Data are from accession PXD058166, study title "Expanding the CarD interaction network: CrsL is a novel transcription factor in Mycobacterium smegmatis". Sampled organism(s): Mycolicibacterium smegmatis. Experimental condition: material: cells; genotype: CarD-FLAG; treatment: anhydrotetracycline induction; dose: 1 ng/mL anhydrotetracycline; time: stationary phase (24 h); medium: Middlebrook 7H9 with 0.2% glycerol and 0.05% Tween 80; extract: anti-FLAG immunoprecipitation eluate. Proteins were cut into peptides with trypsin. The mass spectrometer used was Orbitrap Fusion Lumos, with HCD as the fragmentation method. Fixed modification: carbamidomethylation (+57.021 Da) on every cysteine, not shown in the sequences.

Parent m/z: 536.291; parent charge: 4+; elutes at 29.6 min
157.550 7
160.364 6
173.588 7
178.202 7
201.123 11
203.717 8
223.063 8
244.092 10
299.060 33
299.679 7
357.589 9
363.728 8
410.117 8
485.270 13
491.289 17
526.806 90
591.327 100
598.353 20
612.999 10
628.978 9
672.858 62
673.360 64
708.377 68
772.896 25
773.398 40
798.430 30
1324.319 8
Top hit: KLDQIEAYEAARPAWKPR
How sure: fairly confident
Other possibilities: none
Modifications: none | Chemical formula: C97H152N28O27 | Monoisotopic mass: 2141.1382 Da | Intensity explained: 80% | Backbone bonds with an ion: 7 of 17 | Protein: 3-isopropylmalate dehydratase small subunit (leuD, A0QUZ0) | Location: 176-193 | Protein's organism: Mycolicibacterium smegmatis
Peak identities: 244.09 internal-DQ; 299.68 b5^2; 485.27 b4; 491.29 y8^2; 526.81 y9^2; 591.33 y10^2; 598.35 b5; 672.86 y11^2; 673.36 y11^2 M+1; 708.38 y12^2; 772.90 y13^2; 773.40 y13^2 M+1; 798.43 b7